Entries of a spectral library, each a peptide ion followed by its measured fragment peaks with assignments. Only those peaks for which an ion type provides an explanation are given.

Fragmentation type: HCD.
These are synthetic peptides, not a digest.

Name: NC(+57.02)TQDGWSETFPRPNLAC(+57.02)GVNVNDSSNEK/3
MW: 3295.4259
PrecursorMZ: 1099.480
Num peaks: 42
147.112 4 y1
247.086 7 a2
275.081 51 b2
376.128 13 b3
486.176 6 b4-18
504.185 7 b4
564.262 11 y5
619.215 13 b5
679.290 5 y6
793.336 10 y7
834.322 6 a7
844.305 4 b7-18
845.290 5 b7-17
859.399 4 y16^2
862.314 8 b7
892.400 6 y8
974.445 4 y26^3
977.456 6 y18-17^2
985.972 81 y18^2
1006.442 16 y9
1059.508 34 y19^2
1061.469 4 y28^3
1093.484 12 parent-18^3
1093.807 36 parent-17^3
1110.030 37 y20^2
1162.533 6 y11
1174.551 23 y21^2
1209.563 5 y22-17^2
1218.068 100 y22^2
1311.104 23 y23^2
1322.573 7 y12
1326.496 4 b11
1330.616 4 y24-18^2
1339.617 48 y24^2
1388.617 8 y25-17^2
1393.603 4 y13
1397.131 38 y25^2
1452.152 4 y26-18^2
1452.655 16 y26-17^2
1461.160 21 y26^2
1502.681 5 y27-18^2
1511.686 28 y27^2
Confidence: very strong, 99%

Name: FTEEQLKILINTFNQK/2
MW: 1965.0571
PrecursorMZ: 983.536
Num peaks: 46
101.071 13 imm. Q
120.081 95 imm. F
129.102 100 y1-18
130.086 17 y1-17
147.113 28 y1
199.180 15 int. IL-28
216.097 13 int. NT
221.128 35 a2
227.174 12 int. IL
228.133 12 int. IN
231.113 44 b2-18
240.098 19 int. EQ-18
241.081 27 int. EE-18
242.185 14 int. LK
243.109 17 int. NQ
249.123 42 b2
257.159 21 y2-18
258.108 30 int. EQ
258.144 58 y2-17
259.092 22 int. EE
262.117 12 int. FN
275.170 12 y2
329.181 13 int. INT
360.151 48 b3-18
363.163 12 int. NTF
369.139 34 int. EEQ-18
372.186 28 y3-17
378.166 19 b3
387.153 23 int. EEQ
389.213 41 y3
468.356 12 int. LKIL
507.206 25 b4
519.253 12 y4-17
536.283 16 y4
617.257 16 b5-18
620.302 11 y5-17
635.269 16 b5
637.334 15 y5
748.360 19 b6
751.369 28 y6
864.454 20 y7
971.519 20 b8-18
977.542 17 y8
989.529 35 b8
1102.610 17 b9
1218.725 14 y10
Confidence: very strong, 99%

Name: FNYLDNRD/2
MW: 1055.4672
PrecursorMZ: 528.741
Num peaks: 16
120.081 54 imm. F
136.076 11 imm. Y
234.124 12 a2
245.092 19 b2-17
249.160 5 int. YL-28
262.119 78 b2
277.155 3 int. YL
398.183 6 y6^2
404.188 33 y3
408.157 4 b3-17
425.182 22 b3
519.216 82 y4
632.300 62 y5
795.364 100 y6
892.377 5 y7-17
909.407 20 y7
Confidence: very strong, 99%

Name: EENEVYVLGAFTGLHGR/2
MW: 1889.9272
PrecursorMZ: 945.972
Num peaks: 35
136.075 4 imm. Y
175.119 7 y1
216.097 3 int. EN-28
226.082 6 int. EN-18
229.118 6 int. EV
232.140 11 y2
241.082 8 b2-18
244.093 28 int. EN
259.093 8 b2
263.139 7 int. VY
325.149 6 int. NEV-18
343.161 22 int. NEV
355.124 32 b3-18
369.200 9 y3
373.133 16 b3
472.203 6 int. ENEV
474.181 4 a4
482.279 5 y4
484.168 28 b4-18
502.177 27 b4
539.304 8 y5
573.249 6 a5
601.243 15 b5
640.351 11 y6
746.300 6 b6-18
747.285 8 b6-17
764.311 10 b6
787.422 22 y7
846.347 4 b7-17
858.458 19 y8
915.479 100 y9
1028.562 79 y10
1127.632 46 y11
1273.659 7 y12-17
1290.694 83 y12
Confidence: very strong, 99%

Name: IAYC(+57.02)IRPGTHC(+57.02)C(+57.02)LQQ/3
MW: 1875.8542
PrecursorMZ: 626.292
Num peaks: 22
130.050 25 y1-17
136.076 19 imm. Y
147.077 53 y1
157.134 43 a2
185.128 47 b2
257.125 12 y2-18
258.107 17 y2-17
275.133 7 y2
620.286 12 parent-18^3
620.625 16 parent-18^3 isotope
665.311 7 b11^2
685.332 7 y11^2
745.328 31 b12^2
765.339 25 y12^2
777.409 11 b6
801.870 42 b13^2
838.362 54 y13-17^2
846.874 100 y13^2
865.899 85 b14^2
873.878 34 y14-17^2
882.392 65 y14^2
1100.465 7 y9
Confidence: very strong, 99%